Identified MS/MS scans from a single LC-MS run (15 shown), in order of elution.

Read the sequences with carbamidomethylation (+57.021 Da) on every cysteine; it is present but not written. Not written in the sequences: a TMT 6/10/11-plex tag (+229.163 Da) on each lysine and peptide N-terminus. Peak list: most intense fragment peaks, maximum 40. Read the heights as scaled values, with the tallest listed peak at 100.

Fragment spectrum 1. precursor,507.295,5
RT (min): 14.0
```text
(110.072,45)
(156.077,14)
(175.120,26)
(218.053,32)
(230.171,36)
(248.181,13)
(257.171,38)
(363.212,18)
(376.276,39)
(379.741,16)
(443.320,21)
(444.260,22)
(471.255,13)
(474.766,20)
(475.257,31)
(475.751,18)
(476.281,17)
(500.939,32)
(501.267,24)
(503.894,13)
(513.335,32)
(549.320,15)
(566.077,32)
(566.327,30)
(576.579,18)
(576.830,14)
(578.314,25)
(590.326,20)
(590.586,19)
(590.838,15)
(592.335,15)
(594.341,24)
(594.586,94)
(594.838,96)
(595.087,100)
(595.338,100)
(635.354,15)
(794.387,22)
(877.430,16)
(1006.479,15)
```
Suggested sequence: KEEEGQKEEEKPR
ID confidence: 90%
Annotated peaks:
ion	m/z
y1	175.120
tag ion	230.171
y4++	379.741
y5++	444.260
prec-NH3^5	503.894
b8+++	549.320
b9+++	592.335
b10+++	635.354

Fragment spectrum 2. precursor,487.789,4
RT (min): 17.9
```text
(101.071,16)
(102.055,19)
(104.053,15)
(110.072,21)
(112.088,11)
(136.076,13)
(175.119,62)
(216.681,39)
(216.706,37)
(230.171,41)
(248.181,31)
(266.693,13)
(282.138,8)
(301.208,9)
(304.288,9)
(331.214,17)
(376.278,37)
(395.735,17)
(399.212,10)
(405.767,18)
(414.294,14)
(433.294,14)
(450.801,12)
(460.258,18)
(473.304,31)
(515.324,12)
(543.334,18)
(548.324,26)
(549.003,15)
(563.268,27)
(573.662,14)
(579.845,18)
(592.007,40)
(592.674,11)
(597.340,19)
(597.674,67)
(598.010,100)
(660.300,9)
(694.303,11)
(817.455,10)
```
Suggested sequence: ALKEEEEKER
ID confidence: 99%
Annotated peaks:
ion	m/z
imm. E	102.055
imm. R-NH3	112.088
y1	175.119
tag ion	230.171
b1	301.208
y3++	331.214
y4++	395.735
b2	414.294
b4++	450.801
y5++	460.258
b5++	515.324
b8+++	549.003
b6++	579.845
b9+++	592.007

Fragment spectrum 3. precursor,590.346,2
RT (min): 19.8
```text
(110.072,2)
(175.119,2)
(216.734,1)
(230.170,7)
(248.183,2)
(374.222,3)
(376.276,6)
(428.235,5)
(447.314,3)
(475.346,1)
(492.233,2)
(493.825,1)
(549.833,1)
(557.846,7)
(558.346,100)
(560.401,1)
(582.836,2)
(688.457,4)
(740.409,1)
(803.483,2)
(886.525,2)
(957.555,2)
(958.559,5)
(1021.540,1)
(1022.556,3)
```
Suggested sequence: M[Oxidation]DGALAK
ID confidence: 90%
Annotated peaks:
ion	m/z
tag ion	230.170
y1	376.276
b2-CH4SO	428.235
y2	447.314
b2	492.233
prec-CH4SO++	558.346
y3	560.401
y5	688.457
y6	803.483

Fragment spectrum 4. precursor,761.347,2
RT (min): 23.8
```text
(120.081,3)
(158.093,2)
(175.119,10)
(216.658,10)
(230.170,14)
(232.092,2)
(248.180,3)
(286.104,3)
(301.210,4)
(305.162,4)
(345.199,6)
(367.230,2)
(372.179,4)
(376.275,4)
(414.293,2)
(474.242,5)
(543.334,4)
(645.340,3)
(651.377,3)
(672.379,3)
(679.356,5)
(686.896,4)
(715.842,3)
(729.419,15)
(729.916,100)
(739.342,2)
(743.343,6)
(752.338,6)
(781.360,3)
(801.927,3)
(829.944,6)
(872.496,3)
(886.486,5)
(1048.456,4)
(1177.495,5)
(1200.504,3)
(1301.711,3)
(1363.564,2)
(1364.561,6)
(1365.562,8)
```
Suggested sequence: DEGSYTCSAFR
ID confidence: 99%
Annotated peaks:
ion	m/z
imm. F	120.081
y1-NH3	158.093
y1	175.119
tag ion	230.170
y2-NH3	305.162
b1	345.199
b2	474.242
prec-H2O++	752.338
b5	781.360
y9	1048.456
y10	1177.495
b9	1200.504

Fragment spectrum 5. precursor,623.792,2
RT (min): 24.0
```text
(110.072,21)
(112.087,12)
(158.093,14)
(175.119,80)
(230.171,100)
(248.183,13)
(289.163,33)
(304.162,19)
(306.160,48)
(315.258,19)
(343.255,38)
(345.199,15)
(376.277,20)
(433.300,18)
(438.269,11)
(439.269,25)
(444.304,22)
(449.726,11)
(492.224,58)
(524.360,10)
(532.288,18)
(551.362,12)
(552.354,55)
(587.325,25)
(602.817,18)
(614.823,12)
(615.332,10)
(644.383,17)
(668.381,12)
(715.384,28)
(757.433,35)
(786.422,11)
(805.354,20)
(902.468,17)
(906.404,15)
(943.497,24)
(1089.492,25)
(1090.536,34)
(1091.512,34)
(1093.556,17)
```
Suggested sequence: FTSMCSER
ID confidence: 90%
Annotated peaks:
ion	m/z
imm. R-NH3	112.087
y1-NH3	158.093
y1	175.119
tag ion	230.171
y2	304.162

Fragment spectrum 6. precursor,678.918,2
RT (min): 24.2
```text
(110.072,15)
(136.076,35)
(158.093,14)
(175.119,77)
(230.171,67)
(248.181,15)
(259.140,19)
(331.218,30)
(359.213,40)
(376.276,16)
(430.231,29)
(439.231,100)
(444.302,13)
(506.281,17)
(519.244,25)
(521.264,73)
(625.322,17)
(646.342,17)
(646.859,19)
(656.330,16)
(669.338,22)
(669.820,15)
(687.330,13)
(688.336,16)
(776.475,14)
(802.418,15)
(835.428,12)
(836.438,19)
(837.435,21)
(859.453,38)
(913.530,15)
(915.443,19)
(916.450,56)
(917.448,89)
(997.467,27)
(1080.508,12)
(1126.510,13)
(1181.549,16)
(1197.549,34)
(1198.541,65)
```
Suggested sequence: TIHAELSK
ID confidence: 90%
Annotated peaks:
ion	m/z
imm. H	110.072
tag ion	230.171
b1	331.218
y1	376.276
b2	444.302
y5	776.475
y6	913.530
Probably co-isolated: ECPAIDYTR [z=2] - y1 175.119, y3 439.231, b2 519.244, b4 687.330, y7 835.428, b6 915.443

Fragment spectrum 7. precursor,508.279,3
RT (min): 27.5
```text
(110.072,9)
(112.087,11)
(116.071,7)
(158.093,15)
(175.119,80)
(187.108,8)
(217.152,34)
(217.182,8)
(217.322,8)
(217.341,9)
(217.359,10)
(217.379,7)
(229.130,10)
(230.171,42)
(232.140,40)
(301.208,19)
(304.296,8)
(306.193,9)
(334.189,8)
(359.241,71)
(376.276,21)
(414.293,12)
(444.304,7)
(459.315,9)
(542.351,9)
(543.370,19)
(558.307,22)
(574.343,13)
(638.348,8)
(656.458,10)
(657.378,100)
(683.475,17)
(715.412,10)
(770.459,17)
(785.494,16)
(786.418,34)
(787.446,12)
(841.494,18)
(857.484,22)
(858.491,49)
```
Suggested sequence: AQELDVDM[Oxidation]K
ID confidence: 90%
Annotated peaks:
ion	m/z
tag ion	230.171
b1	301.208
y1	376.276
y2-CH4SO	459.315
b3	558.307
y3-CH4SO	574.343
b5	786.418

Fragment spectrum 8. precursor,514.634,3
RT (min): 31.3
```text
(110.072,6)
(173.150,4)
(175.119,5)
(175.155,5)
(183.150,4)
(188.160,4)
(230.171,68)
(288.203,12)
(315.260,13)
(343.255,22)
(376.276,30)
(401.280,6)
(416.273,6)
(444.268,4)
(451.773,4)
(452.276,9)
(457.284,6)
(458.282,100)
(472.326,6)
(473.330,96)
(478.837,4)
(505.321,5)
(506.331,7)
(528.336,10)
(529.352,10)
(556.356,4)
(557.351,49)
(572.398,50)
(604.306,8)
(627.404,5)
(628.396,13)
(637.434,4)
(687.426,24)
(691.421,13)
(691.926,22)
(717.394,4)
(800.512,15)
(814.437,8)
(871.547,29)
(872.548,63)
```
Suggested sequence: QGIVTPIEAQTR
ID confidence: 90%
Annotated peaks:
ion	m/z
y1	175.119
tag ion	230.171
b3	528.336
y5	604.306
b4	627.404
y6	717.394
y7	814.437

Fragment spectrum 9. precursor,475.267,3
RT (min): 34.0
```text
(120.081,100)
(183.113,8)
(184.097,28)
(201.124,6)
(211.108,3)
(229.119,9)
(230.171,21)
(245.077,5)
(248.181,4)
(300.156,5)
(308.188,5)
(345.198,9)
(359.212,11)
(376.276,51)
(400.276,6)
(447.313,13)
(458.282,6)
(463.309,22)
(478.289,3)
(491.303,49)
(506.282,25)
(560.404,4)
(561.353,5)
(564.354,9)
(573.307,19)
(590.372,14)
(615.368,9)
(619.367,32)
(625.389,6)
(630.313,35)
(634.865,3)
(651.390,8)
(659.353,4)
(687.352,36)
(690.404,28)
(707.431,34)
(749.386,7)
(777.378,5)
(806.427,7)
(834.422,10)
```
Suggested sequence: EVDNFVDK
ID confidence: 99%
Annotated peaks:
ion	m/z
imm. F	120.081
tag ion	230.171
b1	359.212
y1	376.276
b2	458.282
y2	491.303
b3	573.307
y3	590.372
a4	659.353
b4	687.352
a5	806.427
b5	834.422

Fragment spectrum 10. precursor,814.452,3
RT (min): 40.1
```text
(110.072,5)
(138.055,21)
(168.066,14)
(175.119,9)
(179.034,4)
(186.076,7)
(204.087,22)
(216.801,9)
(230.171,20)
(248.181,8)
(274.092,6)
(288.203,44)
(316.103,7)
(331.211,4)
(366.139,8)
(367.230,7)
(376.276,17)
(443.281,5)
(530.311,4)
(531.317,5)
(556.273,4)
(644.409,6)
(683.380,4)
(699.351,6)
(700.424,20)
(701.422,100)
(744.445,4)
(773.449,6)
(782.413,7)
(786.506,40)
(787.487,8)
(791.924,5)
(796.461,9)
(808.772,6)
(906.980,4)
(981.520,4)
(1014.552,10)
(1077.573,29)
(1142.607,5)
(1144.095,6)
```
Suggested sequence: HLAETAEEKDTELLDLR
ID confidence: 90%
Annotated peaks:
ion	m/z
imm. H	110.072
y1	175.119
tag ion	230.171
y2	288.203
b1	367.230
b10++	791.924
prec-NH3+++	808.772
b12++	906.980
b7	981.520
b15++	1077.573

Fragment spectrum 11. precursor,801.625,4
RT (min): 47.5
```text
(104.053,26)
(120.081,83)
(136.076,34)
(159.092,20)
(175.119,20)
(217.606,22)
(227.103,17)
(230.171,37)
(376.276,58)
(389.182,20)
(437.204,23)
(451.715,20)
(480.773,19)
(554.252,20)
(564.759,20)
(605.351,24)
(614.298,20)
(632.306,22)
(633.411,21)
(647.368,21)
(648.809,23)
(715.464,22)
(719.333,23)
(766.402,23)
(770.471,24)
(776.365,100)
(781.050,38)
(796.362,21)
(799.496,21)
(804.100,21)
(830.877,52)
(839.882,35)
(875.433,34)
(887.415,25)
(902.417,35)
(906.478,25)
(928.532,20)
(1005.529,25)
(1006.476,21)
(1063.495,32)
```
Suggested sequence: FSHDADPEVSYNSIFAMGMVGSGTNNAR
ID confidence: 90%
Annotated peaks:
ion	m/z
imm. M	104.053
imm. F	120.081
imm. Y	136.076
y1	175.119
internal PE	227.103
tag ion	230.171
b6++	451.715
b8++	564.759
b9++	614.298
y6	632.306
b10-H2O++	648.809
y8	776.365
b12++	796.362
b13-H2O++	830.877
b13++	839.882
y9	875.433
b14-H2O++	887.415
b6	902.417
y10	1006.476
y11	1063.495

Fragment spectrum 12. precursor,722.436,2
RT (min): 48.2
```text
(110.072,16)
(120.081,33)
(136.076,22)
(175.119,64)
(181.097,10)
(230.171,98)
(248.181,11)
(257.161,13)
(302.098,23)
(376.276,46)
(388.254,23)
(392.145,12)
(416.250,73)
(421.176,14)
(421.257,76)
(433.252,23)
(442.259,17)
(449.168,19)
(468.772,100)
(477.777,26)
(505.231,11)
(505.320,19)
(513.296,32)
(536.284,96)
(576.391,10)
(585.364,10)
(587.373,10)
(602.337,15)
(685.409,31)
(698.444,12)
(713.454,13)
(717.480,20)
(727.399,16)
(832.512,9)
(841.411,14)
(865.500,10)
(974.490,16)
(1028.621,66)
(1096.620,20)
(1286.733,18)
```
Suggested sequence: WPVDLVEK
ID confidence: 99%
Annotated peaks:
ion	m/z
tag ion	230.171
y1	376.276
a1	388.254
b1	416.250
y2	505.320
b4	727.399
y7	1028.621

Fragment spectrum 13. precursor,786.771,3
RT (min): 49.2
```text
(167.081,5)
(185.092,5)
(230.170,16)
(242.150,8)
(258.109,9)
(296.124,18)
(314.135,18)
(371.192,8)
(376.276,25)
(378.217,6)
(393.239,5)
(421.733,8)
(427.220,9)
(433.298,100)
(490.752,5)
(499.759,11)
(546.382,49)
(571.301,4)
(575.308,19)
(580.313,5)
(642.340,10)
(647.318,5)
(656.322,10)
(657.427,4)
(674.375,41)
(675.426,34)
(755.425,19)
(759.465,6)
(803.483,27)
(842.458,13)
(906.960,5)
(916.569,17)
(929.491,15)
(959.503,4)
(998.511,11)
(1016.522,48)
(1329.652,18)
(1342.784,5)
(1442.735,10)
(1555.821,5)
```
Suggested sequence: GPGSGGLSSSPSEILQELGK
ID confidence: 99%
Annotated peaks:
ion	m/z
internal SP-H2O	167.081
internal SP	185.092
tag ion	230.170
internal LQ	242.150
internal QE	258.109
internal PSE-H2O	296.124
internal PSE	314.135
internal LQE	371.192
y1	376.276
y5-H2O++	393.239
internal PSEI	427.220
y2	433.298
y3	546.382
b6	642.340
y4	675.426
b7	755.425
y5	803.483
b8	842.458
y6	916.569
b9	929.491
b10-H2O	998.511
b10	1016.522
b13	1329.652
y10	1342.784
b14	1442.735
b15	1555.821

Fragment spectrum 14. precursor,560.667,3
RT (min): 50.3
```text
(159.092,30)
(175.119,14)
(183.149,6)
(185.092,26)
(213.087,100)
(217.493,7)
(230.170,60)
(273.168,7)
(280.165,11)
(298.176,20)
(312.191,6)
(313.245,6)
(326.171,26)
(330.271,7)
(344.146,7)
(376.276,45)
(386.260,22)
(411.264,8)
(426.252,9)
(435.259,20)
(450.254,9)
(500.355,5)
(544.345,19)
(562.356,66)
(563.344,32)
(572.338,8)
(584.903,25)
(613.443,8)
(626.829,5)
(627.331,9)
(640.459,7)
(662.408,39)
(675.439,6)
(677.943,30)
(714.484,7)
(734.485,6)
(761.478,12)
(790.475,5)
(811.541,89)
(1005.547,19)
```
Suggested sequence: GYIVVEDLWK
ID confidence: 99%
Annotated peaks:
ion	m/z
imm. W	159.092
tag ion	230.170
y2-NH3++	273.168
internal VED	344.146
y1	376.276
b2	450.254
y2-H2O	544.345
y2	562.356
b3	563.344
b4	662.408
y3	675.439
b5	761.478
y4	790.475
b7	1005.547

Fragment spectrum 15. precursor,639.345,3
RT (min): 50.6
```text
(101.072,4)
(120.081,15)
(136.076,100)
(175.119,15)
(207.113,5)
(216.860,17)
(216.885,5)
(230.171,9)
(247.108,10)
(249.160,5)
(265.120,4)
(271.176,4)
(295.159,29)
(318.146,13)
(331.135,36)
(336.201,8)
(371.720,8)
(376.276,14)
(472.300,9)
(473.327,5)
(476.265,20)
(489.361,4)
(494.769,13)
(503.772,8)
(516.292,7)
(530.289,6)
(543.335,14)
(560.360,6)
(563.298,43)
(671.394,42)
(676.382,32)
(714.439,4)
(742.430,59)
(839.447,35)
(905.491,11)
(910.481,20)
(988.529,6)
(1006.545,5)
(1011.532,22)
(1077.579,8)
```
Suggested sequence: LEAQAYTAYLSGMLR
ID confidence: 99%
Annotated peaks:
ion	m/z
imm. Q	101.072
imm. Y	136.076
y1	175.119
tag ion	230.171
internal YT-H2O	247.108
internal YT	265.120
y2-NH3	271.176
b2	472.300
y4	476.265
b3	543.335
y5	563.298
b4	671.394
y6	676.382
a5	714.439
b5	742.430
y7	839.447
b6	905.491
y8	910.481
b7-H2O	988.529
b7	1006.545
y9	1011.532
b8	1077.579

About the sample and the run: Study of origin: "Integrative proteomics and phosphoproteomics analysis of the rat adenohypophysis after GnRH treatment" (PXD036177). The sample under study is from Rattus norvegicus. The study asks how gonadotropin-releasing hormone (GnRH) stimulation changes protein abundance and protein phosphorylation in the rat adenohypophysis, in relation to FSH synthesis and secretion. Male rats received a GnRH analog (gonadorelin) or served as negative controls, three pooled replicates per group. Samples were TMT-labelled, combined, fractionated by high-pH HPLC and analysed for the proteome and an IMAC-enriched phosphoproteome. Conditions of this sample: material: adenohypophysis; multiplexed conditions: negative control and GnRH (gonadorelin) treated. The sample was digested using trypsin. Precursors were fragmented using HCD; instrument: Q Exactive HF.